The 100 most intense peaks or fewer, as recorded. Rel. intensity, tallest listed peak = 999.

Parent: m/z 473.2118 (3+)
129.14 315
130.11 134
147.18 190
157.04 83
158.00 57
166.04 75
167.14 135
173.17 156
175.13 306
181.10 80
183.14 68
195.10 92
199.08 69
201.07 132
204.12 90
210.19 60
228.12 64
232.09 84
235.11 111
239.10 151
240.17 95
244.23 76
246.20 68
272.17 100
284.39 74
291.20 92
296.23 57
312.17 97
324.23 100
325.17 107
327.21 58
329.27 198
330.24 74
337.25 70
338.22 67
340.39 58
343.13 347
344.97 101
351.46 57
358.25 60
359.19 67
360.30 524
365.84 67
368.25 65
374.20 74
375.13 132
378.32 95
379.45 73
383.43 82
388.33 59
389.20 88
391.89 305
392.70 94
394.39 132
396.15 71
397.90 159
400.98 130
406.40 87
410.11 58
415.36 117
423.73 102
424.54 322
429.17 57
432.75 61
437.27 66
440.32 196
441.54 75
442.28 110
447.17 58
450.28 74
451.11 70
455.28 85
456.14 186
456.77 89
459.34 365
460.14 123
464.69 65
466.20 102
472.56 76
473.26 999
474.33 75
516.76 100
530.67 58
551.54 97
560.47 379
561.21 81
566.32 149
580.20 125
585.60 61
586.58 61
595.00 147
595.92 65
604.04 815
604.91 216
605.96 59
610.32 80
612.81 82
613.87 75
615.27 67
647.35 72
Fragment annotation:
* 604.04 = y11-H3PO4(2+)
* 360.30 = y6(2+)
* 560.47 = y10-H3PO4(2+)
* 459.34 = y8-H3PO4(2+)
* 175.13 = y1
* 329.27 = y3
* 173.17 = a2
* 201.07 = b2
* 466.20 = y4
* 232.09 = y2
Candidate sequences:
  ISSDES(ph)PRHPGR (0.90)
  ISS(ph)DESPRHPGR (0.05)
Modified residues: phosphorylation on S6
Error: -0.8 ppm
Bond coverage: 6 of 11
Measured neutral mass: 1416.614 Da
Order not shown by the fragments: I1-S2, S3-S6, P7-R8

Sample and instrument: Derived from Mus musculus. MS used: Orbitrap Fusion Lumos. Low-resolution MS/MS; allow 0.5 m/z on fragment masses.